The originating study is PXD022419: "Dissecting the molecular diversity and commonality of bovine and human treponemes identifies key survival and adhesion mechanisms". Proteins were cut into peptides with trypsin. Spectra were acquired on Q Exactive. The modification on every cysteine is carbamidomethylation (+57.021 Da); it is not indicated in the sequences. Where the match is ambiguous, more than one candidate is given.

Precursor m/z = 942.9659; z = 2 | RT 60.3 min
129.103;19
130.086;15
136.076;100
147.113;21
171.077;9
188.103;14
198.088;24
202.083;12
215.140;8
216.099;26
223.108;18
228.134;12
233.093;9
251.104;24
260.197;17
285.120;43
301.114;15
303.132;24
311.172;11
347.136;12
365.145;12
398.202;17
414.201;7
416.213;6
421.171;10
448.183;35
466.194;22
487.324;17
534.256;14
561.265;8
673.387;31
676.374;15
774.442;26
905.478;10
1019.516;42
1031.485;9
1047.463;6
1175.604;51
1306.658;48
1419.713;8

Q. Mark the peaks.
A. y1 = 147.113 | y2 = 260.197 | y4 = 487.324 | y6 = 673.387 | y7 = 774.442 | y8 = 905.478 | y9 = 1019.516 | y11 = 1175.604 | y12 = 1306.658 | b2 = 251.104 | b3 = 365.145 | b4 = 466.194 | y1-18 = 129.103 | y1-17 = 130.086 | b2-18 = 233.093 | b3-18 = 347.136 | b4-18 = 448.183 | b5-18 = 561.265 | a2 = 223.108 | NT-28 internal = 188.103 | NT-18 internal = 198.088 | SN internal = 202.083 | TL internal = 215.140 | NT internal = 216.099 | NL internal = 228.134 | SNT-18 internal = 285.120 | GEN internal = 301.114 | SNT internal = 303.132 | GENL internal = 414.201 | SNTL internal = 416.213 | immonium Y = 136.076

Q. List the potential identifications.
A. YSNTLMGVNMTGENLLK (prob. 99%)

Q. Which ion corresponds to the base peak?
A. mz=136.076; ion=immonium Y; description=the immonium ion of tyrosine

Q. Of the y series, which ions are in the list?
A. y1, y2, y4, y6, y7, y8, y9, y11 and y12.

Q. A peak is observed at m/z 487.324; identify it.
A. m/z 487.324 is identified as y4, representing the last 4 residues (NLLK), charge 1+.